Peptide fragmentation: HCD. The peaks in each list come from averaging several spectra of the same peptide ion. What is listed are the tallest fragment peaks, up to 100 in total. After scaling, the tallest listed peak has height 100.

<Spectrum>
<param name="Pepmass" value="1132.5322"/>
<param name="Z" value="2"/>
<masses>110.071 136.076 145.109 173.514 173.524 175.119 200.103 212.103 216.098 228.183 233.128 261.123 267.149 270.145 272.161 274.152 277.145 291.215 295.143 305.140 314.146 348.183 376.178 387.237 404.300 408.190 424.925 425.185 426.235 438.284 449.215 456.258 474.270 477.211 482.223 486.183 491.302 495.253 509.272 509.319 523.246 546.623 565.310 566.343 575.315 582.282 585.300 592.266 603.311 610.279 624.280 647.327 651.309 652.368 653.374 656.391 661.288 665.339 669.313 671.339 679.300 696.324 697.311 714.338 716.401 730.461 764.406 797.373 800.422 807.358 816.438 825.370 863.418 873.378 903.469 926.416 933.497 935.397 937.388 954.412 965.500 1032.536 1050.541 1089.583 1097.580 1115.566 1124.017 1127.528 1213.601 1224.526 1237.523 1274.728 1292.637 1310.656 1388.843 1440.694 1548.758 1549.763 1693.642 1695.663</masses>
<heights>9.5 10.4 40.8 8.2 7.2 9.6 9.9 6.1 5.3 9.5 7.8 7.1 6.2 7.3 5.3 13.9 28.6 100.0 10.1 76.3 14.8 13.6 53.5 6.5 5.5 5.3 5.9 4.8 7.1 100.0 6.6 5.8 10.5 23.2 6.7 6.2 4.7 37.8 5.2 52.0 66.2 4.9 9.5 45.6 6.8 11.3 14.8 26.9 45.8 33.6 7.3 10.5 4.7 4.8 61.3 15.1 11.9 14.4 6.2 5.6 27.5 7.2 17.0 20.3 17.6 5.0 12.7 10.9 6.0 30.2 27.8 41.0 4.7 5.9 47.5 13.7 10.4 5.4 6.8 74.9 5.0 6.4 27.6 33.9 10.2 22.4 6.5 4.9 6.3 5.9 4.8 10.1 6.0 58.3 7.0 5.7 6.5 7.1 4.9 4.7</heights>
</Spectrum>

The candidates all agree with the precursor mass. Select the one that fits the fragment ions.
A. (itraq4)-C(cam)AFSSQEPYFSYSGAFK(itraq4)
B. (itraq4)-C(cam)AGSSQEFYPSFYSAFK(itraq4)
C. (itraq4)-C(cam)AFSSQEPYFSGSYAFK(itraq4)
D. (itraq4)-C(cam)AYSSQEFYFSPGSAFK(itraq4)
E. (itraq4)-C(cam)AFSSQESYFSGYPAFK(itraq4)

Candidate A.

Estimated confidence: firm, 99%
Ion assignments:
291.215,y1 +K(itraq4)
438.284,y2 +F
509.319,y3 +A
566.343,y4 +G
653.374,y5 +S
816.438,y6 +Y
903.469,y7 +S
1050.541,y8 +F
1213.601,y9 +Y
1310.656,y10 +P
305.140,b1 +(itraq4)-C(cam)
376.178,b2 +A
523.246,b3 +F
610.279,b4 +S
697.311,b5 +S
825.370,b6 +Q
954.412,b7 +E
1032.536,y8-H2O
1292.637,y10-H2O
592.266,b4-H2O
679.300,b5-H2O
807.358,b6-H2O
937.388,b7-NH3
277.145,a1
348.183,a2
495.253,a3
582.282,a4
669.313,a5
797.373,a6
926.416,a7
1124.017,precursor-NH3(2+)
216.098,int SQ
233.128,int PY-CO
261.123,int PY
408.190,int PYF
136.076,immonium Y
145.109,cleaved tag